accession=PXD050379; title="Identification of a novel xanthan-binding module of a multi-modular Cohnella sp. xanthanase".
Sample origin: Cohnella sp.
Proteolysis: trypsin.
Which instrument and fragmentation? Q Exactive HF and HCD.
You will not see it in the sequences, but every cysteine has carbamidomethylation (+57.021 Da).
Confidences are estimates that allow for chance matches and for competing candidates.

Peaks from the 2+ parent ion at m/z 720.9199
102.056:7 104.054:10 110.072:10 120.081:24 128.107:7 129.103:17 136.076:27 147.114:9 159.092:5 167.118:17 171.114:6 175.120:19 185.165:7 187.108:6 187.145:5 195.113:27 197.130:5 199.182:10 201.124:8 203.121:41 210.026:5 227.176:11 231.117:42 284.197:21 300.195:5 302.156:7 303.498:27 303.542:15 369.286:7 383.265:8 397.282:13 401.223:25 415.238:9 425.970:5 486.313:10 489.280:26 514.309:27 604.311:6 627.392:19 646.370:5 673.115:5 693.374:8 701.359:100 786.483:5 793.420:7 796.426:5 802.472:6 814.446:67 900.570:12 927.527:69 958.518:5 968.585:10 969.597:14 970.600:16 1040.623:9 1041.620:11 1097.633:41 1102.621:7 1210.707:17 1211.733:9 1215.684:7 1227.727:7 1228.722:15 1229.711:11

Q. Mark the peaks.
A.
mz,ion
701.359,y7
927.527,y9
814.446,y8
231.117,b2
1097.633,y11
203.121,a2
514.309,b5
489.280,y5
401.223,b4
284.197,int(LGL)
175.120,y1
627.392,b6
1210.707,y12
397.282,int(LGLI)
227.176,int(LI)
1041.620,y10 isotope
486.313,a5
199.182,int(LI-CO)
104.054,imm. M
1040.623,y10
201.124,int(SI)
383.265,int(VLGL)
171.114,int(LG)
604.311,y6
796.426,y8-H2O

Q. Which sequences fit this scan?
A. MVLGLILPDGGSIR, high, 99%